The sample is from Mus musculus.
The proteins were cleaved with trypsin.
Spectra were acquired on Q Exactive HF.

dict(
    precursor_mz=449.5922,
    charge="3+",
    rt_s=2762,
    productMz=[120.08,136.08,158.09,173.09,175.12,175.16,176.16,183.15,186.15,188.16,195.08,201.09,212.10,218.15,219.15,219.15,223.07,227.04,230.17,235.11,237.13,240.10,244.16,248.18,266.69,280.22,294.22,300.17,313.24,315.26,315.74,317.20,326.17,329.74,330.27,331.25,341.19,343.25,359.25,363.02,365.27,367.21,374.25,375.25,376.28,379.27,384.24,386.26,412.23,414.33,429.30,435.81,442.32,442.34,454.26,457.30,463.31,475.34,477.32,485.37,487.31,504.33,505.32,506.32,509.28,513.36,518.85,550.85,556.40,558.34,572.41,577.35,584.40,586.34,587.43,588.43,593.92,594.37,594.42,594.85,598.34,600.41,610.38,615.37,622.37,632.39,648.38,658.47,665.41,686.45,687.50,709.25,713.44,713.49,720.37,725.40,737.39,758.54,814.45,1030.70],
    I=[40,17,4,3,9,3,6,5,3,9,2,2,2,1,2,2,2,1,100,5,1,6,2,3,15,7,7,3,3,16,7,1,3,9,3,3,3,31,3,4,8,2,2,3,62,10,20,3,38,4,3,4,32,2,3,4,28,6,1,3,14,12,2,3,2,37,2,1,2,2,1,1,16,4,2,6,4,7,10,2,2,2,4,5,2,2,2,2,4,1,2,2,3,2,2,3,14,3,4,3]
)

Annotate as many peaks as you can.
120.08 imm F; 230.17 whole tag; 237.13 b2-NH3; 326.17 int. PID; 341.19 b3; 359.25 y1-NH3; 376.28 y1; 384.24 a4; 412.23 b4; 463.31 y2; 509.28 b5; 594.37 a6; 610.38 y3; 622.37 b6; 720.37 b7-NH3; 725.40 y4; 737.39 b7

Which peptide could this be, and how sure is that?
RPSAPIDFSK[TMT6plex] (confidence 0.99)

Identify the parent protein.
LRP chaperone MESD (Mesd, Q9ERE7), residues 77 to 86.

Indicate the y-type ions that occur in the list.
y1, y2, y3 and y4.

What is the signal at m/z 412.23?
The peak at m/z 412.23 is the ion b4, which here means the first 4 residues (RPSA), charge 1+.